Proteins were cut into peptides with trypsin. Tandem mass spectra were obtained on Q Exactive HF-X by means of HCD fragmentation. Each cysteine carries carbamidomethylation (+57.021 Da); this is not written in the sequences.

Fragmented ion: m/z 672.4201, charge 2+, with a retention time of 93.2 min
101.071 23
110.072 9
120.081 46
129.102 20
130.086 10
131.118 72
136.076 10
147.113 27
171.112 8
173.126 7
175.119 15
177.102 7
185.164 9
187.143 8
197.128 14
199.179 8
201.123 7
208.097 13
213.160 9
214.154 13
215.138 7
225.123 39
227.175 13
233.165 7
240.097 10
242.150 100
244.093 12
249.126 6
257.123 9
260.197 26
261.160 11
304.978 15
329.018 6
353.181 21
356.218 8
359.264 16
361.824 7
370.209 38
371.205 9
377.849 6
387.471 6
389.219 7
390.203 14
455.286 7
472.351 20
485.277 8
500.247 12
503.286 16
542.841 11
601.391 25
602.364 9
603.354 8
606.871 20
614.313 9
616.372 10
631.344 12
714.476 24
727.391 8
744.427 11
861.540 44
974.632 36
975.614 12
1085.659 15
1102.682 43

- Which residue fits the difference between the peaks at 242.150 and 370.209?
  The interval measures 128.059 and matches glutamine (Q), residue mass 128.059.

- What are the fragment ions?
  m/z 147.113: y1 +K
m/z 260.197: y2 +L
m/z 359.264: y3 +V
m/z 472.351: y4 +L
m/z 601.391: y5 +E
m/z 714.476: y6 +I
m/z 861.540: y7 +F
m/z 974.632: y8 +L
m/z 1102.682: y9 +Q
m/z 242.150: b2 +LQ
m/z 370.209: b3 +Q
m/z 129.102: y1-H2O
m/z 130.086: y1-NH3
m/z 1085.659: y9-NH3
m/z 542.841: y9-H2O^2
m/z 606.871: y10-H2O^2
m/z 225.123: b2-NH3
m/z 353.181: b3-NH3
m/z 214.154: a2
m/z 185.164: LV-CO internal
m/z 213.160: LV internal
m/z 233.165: LF-CO internal
m/z 257.123: QQ internal
m/z 261.160: LF internal
m/z 356.218: IEL internal
m/z 389.219: QLF internal
m/z 390.203: FIE internal
m/z 455.286: IELV internal
m/z 503.286: LFIE internal
m/z 101.071: imm Q
m/z 120.081: imm F

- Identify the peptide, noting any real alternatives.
  LQQLFIELVLK (confidence 99%)

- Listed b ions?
  b2 and b3.

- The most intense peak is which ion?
  The peak at m/z 242.150 is b2: the first 2 residues (LQ), charge 1+.

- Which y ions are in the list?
  y1, y2, y3, y4, y5, y6, y7, y8 and y9.